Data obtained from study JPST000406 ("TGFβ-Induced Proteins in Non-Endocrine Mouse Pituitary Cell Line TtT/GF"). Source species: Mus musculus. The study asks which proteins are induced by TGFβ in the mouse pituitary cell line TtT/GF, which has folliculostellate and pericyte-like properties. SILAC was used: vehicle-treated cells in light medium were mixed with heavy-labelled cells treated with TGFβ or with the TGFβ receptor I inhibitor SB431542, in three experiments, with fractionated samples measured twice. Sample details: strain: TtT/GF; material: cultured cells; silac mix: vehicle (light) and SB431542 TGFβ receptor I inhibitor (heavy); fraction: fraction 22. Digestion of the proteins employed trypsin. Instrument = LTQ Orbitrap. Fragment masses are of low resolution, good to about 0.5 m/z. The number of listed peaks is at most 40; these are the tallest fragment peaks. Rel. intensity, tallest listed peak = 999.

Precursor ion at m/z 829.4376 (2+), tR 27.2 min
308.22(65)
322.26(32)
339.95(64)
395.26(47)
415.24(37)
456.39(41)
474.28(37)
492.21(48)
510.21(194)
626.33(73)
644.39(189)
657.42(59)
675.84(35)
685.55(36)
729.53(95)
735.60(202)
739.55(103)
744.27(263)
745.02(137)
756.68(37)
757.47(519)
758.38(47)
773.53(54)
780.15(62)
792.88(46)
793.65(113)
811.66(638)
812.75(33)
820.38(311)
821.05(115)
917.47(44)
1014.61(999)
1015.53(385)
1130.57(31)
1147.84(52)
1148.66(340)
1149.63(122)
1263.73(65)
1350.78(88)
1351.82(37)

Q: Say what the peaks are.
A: y(3) 415.24, y(7) 773.53, y(9) 917.47, y(10) 1014.61, y(11) 1148.66, y(12) 1263.73, y(13) 1350.78, y(13)++ 675.84, y(14)++ 744.27, y(15)++ 780.15, b(3) 308.22, b(4) 395.26, b(5) 510.21, b(6) 644.39, b(15)++ 739.55, y(11)-H2O 1130.57, y(14)-H2O++ 735.60, b(5)-H2O 492.21, b(6)-H2O 626.33, prec-H2O++ 820.38, y(10) isotope 1015.53, y(11) isotope 1149.63, y(13) isotope 1351.82

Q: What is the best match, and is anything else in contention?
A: VAHSDK[Label:13C(6)]PGSTSAVSFR[Label:13C(6)] - confident, 99%

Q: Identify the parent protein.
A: Vesicle-associated membrane protein-associated protein A (Vapa, Q9WV55), residues 206 to 221.

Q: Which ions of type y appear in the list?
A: y3, y7, y9, y10, y11, y12, y13, y14 and y15.